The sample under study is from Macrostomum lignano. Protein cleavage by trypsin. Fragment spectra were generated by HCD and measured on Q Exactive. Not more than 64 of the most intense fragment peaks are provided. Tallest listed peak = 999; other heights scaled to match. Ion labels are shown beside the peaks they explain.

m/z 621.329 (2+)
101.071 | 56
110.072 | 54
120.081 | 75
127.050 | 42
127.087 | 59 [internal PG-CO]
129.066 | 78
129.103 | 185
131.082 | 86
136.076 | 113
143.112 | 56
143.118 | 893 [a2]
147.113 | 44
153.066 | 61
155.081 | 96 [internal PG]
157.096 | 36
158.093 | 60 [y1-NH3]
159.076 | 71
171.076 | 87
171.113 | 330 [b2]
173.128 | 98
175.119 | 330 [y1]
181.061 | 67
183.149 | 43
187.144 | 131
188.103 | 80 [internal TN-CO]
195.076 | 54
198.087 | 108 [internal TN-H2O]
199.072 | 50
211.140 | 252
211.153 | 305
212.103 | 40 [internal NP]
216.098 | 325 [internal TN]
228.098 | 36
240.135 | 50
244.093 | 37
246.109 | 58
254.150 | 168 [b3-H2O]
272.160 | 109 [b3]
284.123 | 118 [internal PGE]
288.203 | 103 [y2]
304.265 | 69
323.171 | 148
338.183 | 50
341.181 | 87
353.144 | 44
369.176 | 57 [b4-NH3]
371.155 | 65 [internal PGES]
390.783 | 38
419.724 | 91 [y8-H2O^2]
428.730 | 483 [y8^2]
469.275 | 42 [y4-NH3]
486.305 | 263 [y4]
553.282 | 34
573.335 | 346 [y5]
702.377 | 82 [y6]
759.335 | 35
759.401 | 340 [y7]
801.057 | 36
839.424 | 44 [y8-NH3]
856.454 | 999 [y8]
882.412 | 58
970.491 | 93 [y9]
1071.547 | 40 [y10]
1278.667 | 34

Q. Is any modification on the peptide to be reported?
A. No, nothing to report.

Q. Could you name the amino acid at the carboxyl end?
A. Arginine, symbol R.

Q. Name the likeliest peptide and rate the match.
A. GITNPGESPTLR
Posterior probability: 0.99

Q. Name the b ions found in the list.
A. b2 and b3.